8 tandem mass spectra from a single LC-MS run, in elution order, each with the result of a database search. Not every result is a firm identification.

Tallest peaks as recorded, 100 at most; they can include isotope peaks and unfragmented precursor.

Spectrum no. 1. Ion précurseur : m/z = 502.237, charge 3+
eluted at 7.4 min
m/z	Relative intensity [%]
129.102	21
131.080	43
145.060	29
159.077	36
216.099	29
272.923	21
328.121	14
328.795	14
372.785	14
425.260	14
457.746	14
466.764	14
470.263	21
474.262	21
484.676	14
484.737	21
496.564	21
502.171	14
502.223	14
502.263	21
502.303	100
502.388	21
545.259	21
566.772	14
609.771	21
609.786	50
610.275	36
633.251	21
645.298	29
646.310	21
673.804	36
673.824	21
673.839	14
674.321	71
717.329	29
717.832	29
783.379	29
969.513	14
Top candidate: ASGASYNAHGDNGRK
P(correct): 90%
Annotation:
m/z 783.379: y_7
m/z 484.737: y_9(2+)
m/z 609.786: y_11(2+)
m/z 645.298: y_12(2+)
m/z 673.804: y_13(2+)
m/z 717.329: y_14(2+)
m/z 159.077: b_2
m/z 216.099: b_3
m/z 129.102: y_1-H2O
m/z 633.251: b_7-H2O
m/z 131.080: a_2
m/z 496.564: prec-NH3(3+)
m/z 145.060: internal SG
m/z 717.832: y_14(2+)+i

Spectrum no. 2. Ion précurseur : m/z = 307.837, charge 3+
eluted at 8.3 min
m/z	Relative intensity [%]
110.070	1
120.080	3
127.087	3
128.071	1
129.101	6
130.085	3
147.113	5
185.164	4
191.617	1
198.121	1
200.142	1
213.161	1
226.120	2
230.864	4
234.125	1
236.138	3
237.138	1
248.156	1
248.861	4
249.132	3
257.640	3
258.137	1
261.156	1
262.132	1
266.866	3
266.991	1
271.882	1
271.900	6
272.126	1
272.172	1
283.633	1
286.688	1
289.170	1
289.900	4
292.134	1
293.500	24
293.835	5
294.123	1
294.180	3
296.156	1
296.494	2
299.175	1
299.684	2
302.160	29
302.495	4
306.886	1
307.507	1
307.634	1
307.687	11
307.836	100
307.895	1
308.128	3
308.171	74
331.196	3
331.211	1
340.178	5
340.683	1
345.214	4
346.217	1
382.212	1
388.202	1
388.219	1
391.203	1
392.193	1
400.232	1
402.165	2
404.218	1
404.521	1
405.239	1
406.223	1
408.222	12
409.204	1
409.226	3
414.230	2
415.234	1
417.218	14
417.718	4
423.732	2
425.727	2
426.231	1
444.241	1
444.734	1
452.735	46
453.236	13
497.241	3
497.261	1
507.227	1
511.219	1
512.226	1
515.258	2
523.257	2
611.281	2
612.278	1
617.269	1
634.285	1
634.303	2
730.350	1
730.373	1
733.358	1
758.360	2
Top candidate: KNDRGGFK
P(correct): 25%
Annotation:
m/z 147.113: y_1
m/z 294.180: y_2
m/z 408.222: y_4
m/z 340.178: y_6(2+)
m/z 257.640: b_4(2+)
m/z 388.202: b_7(2+)
m/z 129.101: y_1-H2O
m/z 130.085: y_1-NH3
m/z 391.203: y_4-NH3
m/z 226.120: b_2-NH3
m/z 497.241: b_4-NH3
m/z 249.132: b_4-NH3(2+)
m/z 611.281: b_6-NH3
m/z 758.360: b_7-NH3
m/z 302.160: prec-NH3(3+)
m/z 307.836: prec(3+)
m/z 120.080: imm F
m/z 302.495: prec-NH3(3+)+i
m/z 308.171: prec(3+)+i
m/z 340.683: y_6(2+)+i
m/z 409.226: y_4+i

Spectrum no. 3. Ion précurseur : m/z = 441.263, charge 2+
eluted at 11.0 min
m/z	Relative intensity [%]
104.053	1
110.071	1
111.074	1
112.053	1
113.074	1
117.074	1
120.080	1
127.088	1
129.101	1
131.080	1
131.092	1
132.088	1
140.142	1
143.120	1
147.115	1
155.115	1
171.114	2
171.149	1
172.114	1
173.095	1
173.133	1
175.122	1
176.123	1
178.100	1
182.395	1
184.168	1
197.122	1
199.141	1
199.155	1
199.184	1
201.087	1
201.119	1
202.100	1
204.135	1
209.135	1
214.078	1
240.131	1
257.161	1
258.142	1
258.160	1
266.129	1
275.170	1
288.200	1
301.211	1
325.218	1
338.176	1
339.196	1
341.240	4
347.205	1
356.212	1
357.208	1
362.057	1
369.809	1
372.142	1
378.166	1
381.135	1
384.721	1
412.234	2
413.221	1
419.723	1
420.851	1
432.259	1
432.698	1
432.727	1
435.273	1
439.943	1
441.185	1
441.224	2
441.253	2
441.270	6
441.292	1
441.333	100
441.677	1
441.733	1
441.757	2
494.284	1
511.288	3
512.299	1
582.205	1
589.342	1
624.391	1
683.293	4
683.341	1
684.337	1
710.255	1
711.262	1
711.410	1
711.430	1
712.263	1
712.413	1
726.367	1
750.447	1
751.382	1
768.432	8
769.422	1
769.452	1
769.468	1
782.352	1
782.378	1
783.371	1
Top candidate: LGSIVHQK
P(correct): 60%
Annotation:
m/z 147.115: y_1
m/z 275.170: y_2
m/z 412.234: y_3
m/z 624.391: y_5
m/z 711.410: y_6
m/z 356.212: y_6(2+)
m/z 768.432: y_7
m/z 384.721: y_7(2+)
m/z 171.114: b_2
m/z 258.142: b_3
m/z 129.101: y_1-H2O
m/z 257.161: y_2-H2O
m/z 347.205: y_6-H2O(2+)
m/z 240.131: b_3-H2O
m/z 589.342: b_6-H2O
m/z 143.120: a_2
m/z 432.259: prec-H2O(2+)
m/z 110.071: imm H
m/z 712.413: y_6+i

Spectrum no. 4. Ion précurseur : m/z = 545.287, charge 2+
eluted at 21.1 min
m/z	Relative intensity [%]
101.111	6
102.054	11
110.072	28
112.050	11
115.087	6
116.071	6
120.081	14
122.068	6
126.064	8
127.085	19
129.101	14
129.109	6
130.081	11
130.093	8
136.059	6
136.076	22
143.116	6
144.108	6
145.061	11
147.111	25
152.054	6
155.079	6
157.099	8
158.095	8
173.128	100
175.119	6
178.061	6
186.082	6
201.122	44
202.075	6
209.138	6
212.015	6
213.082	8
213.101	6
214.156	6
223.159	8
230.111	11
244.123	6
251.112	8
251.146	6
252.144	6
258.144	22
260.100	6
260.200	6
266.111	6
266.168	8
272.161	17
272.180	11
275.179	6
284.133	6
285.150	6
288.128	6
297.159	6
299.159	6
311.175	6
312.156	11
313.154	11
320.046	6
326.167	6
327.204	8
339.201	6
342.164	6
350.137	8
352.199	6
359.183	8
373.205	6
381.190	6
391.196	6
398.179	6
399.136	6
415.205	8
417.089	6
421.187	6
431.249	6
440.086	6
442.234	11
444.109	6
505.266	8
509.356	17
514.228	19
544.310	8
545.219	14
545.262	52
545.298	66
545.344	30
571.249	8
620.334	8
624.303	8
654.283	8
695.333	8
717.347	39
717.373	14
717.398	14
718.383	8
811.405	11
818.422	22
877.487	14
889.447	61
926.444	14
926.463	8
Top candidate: TVATPDVMQK
P(correct): 35%
Annotation:
m/z 147.111: y_1
m/z 717.347: y_6
m/z 359.183: y_6(2+)
m/z 818.422: y_7
m/z 889.447: y_8
m/z 201.122: b_2
m/z 272.161: b_3
m/z 373.205: b_4
m/z 129.101: y_1-H2O
m/z 258.144: y_2-NH3
m/z 926.444: b_9-NH3
m/z 173.128: a_2
m/z 312.156: internal PDV
m/z 571.249: internal PDVMQ

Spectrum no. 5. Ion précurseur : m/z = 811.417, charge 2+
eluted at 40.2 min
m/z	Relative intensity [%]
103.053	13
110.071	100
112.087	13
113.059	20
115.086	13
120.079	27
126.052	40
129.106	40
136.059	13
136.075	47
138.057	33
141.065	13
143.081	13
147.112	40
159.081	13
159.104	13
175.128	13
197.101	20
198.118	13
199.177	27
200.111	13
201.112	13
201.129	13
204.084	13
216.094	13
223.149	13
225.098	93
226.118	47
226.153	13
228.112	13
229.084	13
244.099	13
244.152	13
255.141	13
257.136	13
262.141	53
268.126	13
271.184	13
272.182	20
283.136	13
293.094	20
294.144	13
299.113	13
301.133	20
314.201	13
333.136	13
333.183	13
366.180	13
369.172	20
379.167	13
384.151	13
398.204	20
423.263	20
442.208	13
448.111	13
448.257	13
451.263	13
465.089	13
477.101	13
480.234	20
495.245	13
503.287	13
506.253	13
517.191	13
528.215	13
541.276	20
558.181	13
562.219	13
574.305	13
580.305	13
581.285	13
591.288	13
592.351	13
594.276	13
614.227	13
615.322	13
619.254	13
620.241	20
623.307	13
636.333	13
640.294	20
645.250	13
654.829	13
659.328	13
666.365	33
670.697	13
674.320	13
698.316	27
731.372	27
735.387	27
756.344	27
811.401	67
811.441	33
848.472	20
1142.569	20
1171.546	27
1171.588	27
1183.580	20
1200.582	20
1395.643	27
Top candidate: LLSHSQSLFEFADK
P(correct): 99%
Annotation:
m/z 147.112: y_1
m/z 262.141: y_2
m/z 333.183: y_3
m/z 480.234: y_4
m/z 756.344: y_6
m/z 1171.546: y_10
m/z 1395.643: y_12
m/z 698.316: y_12(2+)
m/z 314.201: b_3
m/z 451.263: b_4
m/z 666.365: b_6
m/z 1142.569: b_10
m/z 591.288: y_5-H2O
m/z 735.387: b_7-H2O
m/z 848.472: b_8-H2O
m/z 636.333: b_11-H2O(2+)
m/z 199.177: a_2
m/z 110.071: imm H
m/z 120.079: imm F

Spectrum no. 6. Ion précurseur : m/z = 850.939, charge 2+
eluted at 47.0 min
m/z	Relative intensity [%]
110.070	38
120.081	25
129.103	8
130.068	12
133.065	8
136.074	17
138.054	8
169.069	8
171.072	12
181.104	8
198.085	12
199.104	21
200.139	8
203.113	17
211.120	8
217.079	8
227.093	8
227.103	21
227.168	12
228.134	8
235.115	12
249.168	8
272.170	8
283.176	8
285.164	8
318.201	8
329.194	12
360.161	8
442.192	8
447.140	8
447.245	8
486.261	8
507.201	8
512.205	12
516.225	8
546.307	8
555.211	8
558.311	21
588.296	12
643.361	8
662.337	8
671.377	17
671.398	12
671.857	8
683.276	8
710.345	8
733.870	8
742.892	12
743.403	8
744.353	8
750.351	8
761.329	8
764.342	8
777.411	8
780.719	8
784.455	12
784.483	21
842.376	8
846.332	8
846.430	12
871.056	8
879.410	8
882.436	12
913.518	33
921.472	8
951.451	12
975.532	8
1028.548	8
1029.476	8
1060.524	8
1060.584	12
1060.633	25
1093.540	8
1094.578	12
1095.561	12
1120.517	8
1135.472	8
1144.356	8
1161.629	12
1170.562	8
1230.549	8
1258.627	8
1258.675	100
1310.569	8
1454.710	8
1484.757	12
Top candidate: SEPEPTFEILTNPAR
P(correct): 90%
Annotation:
m/z 671.377: y_6
m/z 784.455: y_7
m/z 913.518: y_8
m/z 1060.584: y_9
m/z 1161.629: y_10
m/z 1258.675: y_11
m/z 1484.757: y_13
m/z 742.892: y_13(2+)
m/z 217.079: b_2
m/z 733.870: y_13-H2O(2+)
m/z 120.081: imm F

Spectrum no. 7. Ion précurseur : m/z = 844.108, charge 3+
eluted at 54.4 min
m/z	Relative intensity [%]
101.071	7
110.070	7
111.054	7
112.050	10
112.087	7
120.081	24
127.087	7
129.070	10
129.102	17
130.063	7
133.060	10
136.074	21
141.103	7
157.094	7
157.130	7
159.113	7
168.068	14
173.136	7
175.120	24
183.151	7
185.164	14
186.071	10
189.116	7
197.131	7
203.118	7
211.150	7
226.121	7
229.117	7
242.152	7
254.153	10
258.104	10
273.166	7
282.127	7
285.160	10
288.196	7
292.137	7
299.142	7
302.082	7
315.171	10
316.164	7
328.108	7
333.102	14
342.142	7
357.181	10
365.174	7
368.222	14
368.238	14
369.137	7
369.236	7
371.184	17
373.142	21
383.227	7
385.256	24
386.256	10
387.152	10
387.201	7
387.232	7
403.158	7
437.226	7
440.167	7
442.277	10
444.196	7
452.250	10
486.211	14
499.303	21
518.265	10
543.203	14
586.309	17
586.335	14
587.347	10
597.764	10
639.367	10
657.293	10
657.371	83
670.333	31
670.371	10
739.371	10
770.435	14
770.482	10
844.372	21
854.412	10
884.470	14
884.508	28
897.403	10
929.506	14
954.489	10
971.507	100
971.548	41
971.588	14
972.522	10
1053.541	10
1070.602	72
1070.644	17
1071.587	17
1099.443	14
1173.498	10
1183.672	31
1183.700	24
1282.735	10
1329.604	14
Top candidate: IDQELASDTTSSVLVSNLASNPIR
P(correct): 99%
Annotation:
m/z 175.120: y_1
m/z 385.256: y_3
m/z 499.303: y_4
m/z 586.335: y_5
m/z 657.371: y_6
m/z 884.508: y_8
m/z 971.548: y_9
m/z 1070.602: y_10
m/z 1183.672: y_11
m/z 1282.735: y_12
m/z 229.117: b_2
m/z 357.181: b_3
m/z 486.211: b_4
m/z 670.333: b_6
m/z 368.222: y_3-NH3
m/z 285.160: y_5-NH3(2+)
m/z 639.367: y_6-H2O
m/z 954.489: y_9-NH3
m/z 770.435: y_15-H2O(2+)
m/z 739.371: b_7-H2O
m/z 1329.604: b_13-H2O
m/z 101.071: imm Q
m/z 112.087: imm R-NH3
m/z 386.256: y_3+i

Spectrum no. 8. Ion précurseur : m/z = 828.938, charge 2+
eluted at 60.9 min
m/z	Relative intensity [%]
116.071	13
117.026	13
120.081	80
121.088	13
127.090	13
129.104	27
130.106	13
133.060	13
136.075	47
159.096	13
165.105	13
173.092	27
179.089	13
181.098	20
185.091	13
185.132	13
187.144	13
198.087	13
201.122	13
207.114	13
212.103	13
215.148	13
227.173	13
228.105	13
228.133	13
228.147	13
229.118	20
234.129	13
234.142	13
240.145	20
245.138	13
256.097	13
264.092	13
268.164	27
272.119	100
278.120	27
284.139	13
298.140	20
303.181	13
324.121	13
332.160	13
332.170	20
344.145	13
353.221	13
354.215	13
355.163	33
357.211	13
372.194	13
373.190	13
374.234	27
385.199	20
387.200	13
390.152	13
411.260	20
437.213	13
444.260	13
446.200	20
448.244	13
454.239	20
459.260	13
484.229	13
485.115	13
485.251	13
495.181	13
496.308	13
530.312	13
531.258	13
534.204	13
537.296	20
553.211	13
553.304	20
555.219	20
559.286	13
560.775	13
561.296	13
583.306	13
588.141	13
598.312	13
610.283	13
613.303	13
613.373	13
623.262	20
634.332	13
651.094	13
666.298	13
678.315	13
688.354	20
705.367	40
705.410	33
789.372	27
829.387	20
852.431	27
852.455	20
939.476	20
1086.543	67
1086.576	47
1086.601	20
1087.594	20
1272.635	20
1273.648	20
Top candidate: VGDLSVFSFPAYNLK
P(correct): 90%
Annotation:
m/z 374.234: y_3
m/z 537.296: y_4
m/z 852.455: y_7
m/z 939.476: y_8
m/z 1086.543: y_9
m/z 1272.635: y_11
m/z 272.119: b_3
m/z 385.199: b_4
m/z 357.211: y_3-NH3
m/z 688.354: y_6-NH3
m/z 129.104: a_2
m/z 446.200: internal PAYN
m/z 120.081: imm F
m/z 136.075: imm Y
m/z 1273.648: y_11+i

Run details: The biological material was derived from Cannabis sativa. The sample: material: hypocotyl; treatment: cadmium + silicon. Peptides were generated by digestion with trypsin. The fragmentation method was CID, and the measurements were made on TripleTOF 6600.